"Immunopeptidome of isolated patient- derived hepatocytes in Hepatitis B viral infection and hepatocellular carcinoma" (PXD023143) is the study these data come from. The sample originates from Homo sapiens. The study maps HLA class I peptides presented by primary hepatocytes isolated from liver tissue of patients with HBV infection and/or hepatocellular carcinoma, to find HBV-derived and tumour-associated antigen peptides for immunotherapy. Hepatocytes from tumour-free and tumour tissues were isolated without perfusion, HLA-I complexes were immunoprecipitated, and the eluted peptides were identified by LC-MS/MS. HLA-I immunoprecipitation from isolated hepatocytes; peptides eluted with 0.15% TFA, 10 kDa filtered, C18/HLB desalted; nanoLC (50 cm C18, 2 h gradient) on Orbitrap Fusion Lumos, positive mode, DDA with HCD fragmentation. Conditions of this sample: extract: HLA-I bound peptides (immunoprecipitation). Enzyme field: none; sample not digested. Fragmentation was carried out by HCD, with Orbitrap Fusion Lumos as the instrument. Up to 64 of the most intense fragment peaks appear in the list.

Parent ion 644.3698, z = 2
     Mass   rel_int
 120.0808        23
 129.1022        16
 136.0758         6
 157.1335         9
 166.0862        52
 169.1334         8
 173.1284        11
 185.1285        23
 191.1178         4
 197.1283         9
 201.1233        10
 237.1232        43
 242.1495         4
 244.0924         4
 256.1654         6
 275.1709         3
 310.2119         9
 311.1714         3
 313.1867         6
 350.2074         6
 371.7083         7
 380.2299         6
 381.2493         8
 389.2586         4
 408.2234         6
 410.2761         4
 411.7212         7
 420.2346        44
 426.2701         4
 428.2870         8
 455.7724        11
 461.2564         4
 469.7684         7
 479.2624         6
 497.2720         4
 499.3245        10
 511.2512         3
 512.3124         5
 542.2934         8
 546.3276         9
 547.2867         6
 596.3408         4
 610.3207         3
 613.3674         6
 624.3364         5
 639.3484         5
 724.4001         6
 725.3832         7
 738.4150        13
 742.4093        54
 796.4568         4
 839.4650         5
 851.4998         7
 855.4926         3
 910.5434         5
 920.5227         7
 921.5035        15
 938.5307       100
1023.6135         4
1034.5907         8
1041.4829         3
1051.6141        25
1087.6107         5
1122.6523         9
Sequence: SLKVANEPVLAF (prob. 0.99)
Modifications: none
Molecular formula: C60H98N14O17
Calculated monoisotopic mass: 1286.7234 Da
Explained intensity: 78%
Backbone bonds with an ion: 9 of 11
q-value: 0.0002
Species: Homo sapiens
Neutral mass: 1286.725 Da
Labelled peaks: {"imm(F)": 120.0808, "LA-CO internal": 157.1335, "y1": 166.0862, "PV-CO internal": 169.1334, "a2": 173.1284, "LA internal": 185.1285, "PV internal": 197.1283, "b2": 201.1233, "y2": 237.1232, "NE internal": 244.0924, "PVL internal": 310.2119, "y3": 350.2074, "b7²⁺": 371.7083, "PVLA internal": 381.2493, "b4-H2O": 410.2761, "b8-NH3²⁺": 411.7212, "b8²⁺": 420.2346, "b4": 428.2870, "b9-NH3²⁺": 461.2564, "b9²⁺": 469.7684, "b5": 499.3245, "y5": 546.3276, "b6-NH3": 596.3408, "b6": 613.3674, "b7-H2O": 724.4001, "b7-NH3": 725.3832, "b7": 742.4093, "b8": 839.4650, "b9-H2O": 920.5227, "b9-NH3": 921.5035, "b9": 938.5307, "a10": 1023.6135, "b10-NH3": 1034.5907, "b10": 1051.6141, "y10": 1087.6107, "b11": 1122.6523}